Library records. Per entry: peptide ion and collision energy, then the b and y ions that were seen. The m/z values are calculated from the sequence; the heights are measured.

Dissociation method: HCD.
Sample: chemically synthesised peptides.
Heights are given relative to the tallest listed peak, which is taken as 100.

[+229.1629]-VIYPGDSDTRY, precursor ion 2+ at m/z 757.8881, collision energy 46
182.081	2	y1
329.239	100	b1
338.182	7	y2
439.230	66	y3
442.323	52	b2
605.386	19	b3
641.289	10	y5
759.460	1	b5
813.337	1	y7
874.487	2	b6
910.390	5	y8

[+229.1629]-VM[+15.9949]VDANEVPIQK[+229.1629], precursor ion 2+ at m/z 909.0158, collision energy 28
329.239	22	b1
376.276	23	y1
476.274	9	b2
504.334	21	y2
575.342	7	b3
617.418	2	y3
690.369	24	b4
714.471	100	y4
761.406	5	b5
813.540	17	y5
875.449	6	b6
942.582	6	y6
1004.492	16	b7
1056.625	7	y7
1103.560	34	b8
1127.662	21	y8
1242.689	7	y9
1313.697	5	b10
1341.758	4	y10
1441.756	3	b11
1488.793	4	y11

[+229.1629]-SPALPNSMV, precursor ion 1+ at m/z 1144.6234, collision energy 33
317.202	32	b1
414.255	1	b2
485.292	64	b3
547.254	26	y5
598.376	100	b4
660.339	4	y6
695.429	2	b5
809.472	6	b6
828.428	9	y8
896.504	7	b7
1027.544	5	b8

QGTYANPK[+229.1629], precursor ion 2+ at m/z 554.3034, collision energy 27
186.087	6	b2
287.135	9	b3
376.276	6	y1
411.240	3	y5 2+
450.198	4	b4
473.328	100	y2
521.235	4	b5
587.371	38	y3
635.278	3	b6
658.409	27	y4
821.472	14	y5
922.520	4	y6

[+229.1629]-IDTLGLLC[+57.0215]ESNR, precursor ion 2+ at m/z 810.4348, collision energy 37
175.119	43	y1
289.162	8	y2
343.254	40	b1
376.194	40	y3
458.281	100	b2
505.237	8	y4
559.329	39	b3
665.267	13	y5
672.413	28	b4
729.434	61	b5
778.351	14	y6
842.518	66	b6
891.435	8	y7
948.457	38	y8
955.603	34	b7
1061.541	19	y9
1115.633	9	b8
1162.589	71	y10
1244.676	10	b9
1277.615	44	y11
1331.708	3	b10
1445.751	12	b11

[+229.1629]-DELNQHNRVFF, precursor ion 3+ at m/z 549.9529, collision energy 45
166.086	17	y1
313.155	5	y2
345.197	62	b1
410.217	2	y6 2+
474.240	100	b2
483.746	2	b6 2+
540.767	3	b7 2+
568.324	4	y4
587.324	27	b3
618.818	4	b8 2+
682.367	14	y5
701.367	21	b4
819.426	8	y6
829.425	7	b5
947.485	1	y7
1080.527	1	b7

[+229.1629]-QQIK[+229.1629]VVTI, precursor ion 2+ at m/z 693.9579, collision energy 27
233.150	2	y2
358.229	10	b1
478.818	11	b4 2+
486.287	6	b2
528.352	31	b5 2+
577.887	100	b6 2+
599.371	5	b3
628.411	53	b7 2+
788.544	5	y5
901.628	3	y6
1029.687	5	y7

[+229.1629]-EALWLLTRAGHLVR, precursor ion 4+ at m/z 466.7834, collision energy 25
175.119	2	y1
262.669	1	y4 2+
274.187	2	y2
341.545	6	y9 3+
359.213	2	b1
379.240	15	y10 3+
387.271	4	y3
404.749	2	y7 2+
430.250	20	b2
441.267	9	y11 3+
455.272	29	y8 2+
493.287	2	b11 3+
511.815	100	y9 2+
543.334	60	b3
568.357	82	y10 2+
652.389	1	y6
661.396	24	y11 2+
670.898	5	b10 2+
729.413	33	b4
739.427	2	b11 2+
842.497	7	b5

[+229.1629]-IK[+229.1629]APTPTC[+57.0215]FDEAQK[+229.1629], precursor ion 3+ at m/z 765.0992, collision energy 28
343.254	14	b1
376.276	43	y1
386.278	43	b3 2+
485.328	100	b5 2+
504.334	43	y2
575.371	43	y3
584.379	29	b7 2+
662.824	29	y9 2+
664.394	43	b8 2+
704.414	29	y4
737.928	14	b9 2+
795.442	43	b10 2+
819.441	29	y5
859.963	29	b11 2+
969.650	14	b5

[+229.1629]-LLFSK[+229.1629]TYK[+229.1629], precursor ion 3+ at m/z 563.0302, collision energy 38
343.254	100	b1
376.276	40	y1
456.338	52	b2
499.326	12	y4 2+
524.352	21	b5 2+
539.339	35	y2
542.842	42	y5 2+
574.876	16	b6 2+
603.407	27	b3
616.376	73	y6 2+
640.387	33	y3
656.407	17	b7 2+
672.918	99	y7 2+
690.439	10	b4
997.645	3	y4
1084.677	4	y5
1231.745	2	y6

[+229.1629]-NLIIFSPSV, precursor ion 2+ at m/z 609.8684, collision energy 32
118.086	2	y1
205.118	16	y2
302.171	100	y3
344.213	6	b1
389.203	17	y4
457.297	27	b2
570.381	67	b3
683.465	81	b4
830.534	53	b5
875.524	2	y8
917.566	58	b6
1101.651	2	b8

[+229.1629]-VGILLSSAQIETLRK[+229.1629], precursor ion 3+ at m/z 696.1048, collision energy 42
266.692	5	y2 2+
323.234	9	y3 2+
329.239	82	b1
373.758	44	y4 2+
376.276	90	y1
386.260	100	b2
438.279	7	y5 2+
494.821	6	y6 2+
499.344	100	b3
532.377	5	y2
558.851	6	y7 2+
594.369	6	y8 2+
612.428	99	b4
637.885	7	y9 2+
645.461	4	y3
681.401	22	y10 2+
725.512	34	b5
737.943	19	y11 2+
746.509	13	y4
794.485	27	y12 2+
812.544	17	b6
851.027	4	y13 2+
856.019	5	b14 2+
875.551	13	y5
879.538	22	y14 2+
899.576	12	b7
970.613	11	b8
988.635	14	y6
1098.672	15	b9
1116.694	8	y7
1187.731	9	y8
1211.756	2	b10
1274.763	11	y9
1361.795	25	y10
1474.879	10	y11
1587.963	5	y12